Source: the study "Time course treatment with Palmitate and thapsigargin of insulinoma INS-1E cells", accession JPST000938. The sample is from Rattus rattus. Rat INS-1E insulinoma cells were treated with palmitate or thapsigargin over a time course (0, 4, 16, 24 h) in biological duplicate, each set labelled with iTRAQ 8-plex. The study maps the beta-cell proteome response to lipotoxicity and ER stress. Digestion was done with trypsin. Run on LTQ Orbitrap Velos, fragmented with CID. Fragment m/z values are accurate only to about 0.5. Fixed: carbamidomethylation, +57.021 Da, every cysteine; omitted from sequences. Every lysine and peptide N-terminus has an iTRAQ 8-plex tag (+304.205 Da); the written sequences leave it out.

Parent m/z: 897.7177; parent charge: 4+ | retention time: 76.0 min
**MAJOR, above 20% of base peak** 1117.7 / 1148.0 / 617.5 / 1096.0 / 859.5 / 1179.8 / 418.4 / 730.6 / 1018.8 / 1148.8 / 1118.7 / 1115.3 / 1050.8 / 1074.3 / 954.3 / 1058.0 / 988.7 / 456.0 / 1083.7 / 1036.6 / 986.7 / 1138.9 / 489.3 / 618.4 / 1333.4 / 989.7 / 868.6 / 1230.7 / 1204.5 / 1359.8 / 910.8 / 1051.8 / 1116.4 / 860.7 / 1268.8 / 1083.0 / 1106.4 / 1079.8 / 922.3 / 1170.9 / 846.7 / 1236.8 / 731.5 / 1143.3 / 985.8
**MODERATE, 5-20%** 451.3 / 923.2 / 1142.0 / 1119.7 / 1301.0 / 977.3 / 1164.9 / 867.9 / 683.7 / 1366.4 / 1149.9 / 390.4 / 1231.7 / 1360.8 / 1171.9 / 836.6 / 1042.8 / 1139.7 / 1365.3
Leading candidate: IAQLEEELEEEQSNM(+15.99)ELLNDRFRK
P(correct): 99%
Modified residues: oxidation on M15; Elemental formula: C139[13C]14H251N41[15N]2O53S; Matched intensity: 51%; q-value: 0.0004; Source protein: Myosin-10 (Myh10, Q9JLT0); Location: 1738-1761; Residues the ladder does not order: E11-Q12, S13-E16, N19-D20, R21-R23
What each peak is: b7 at 1117.7, b3 at 617.5, b5 at 859.5, y16^2+ at 1179.8, b1 at 418.4, b4 at 730.6, b7 iso1 at 1118.7, y15^2+ at 1115.3, y14^2+ at 1050.8, y23^3+ at 1058.0, b6 at 988.7, y4^2+ at 456.0, b2 at 489.3, b3 iso1 at 618.4, b6 iso1 at 989.7, b8 at 1230.7, b9 at 1359.8, y19^3+ or y4 at 910.8, b5 iso1 at 860.7, y12^2+ at 922.3, b4 iso1 at 731.5, y1 at 451.3, y18^2+ at 1301.0, y8^2+ at 683.7, a1 at 390.4, b8 iso1 at 1231.7, b9 iso1 at 1360.8, y6 at 1139.7, y19^2+ at 1365.3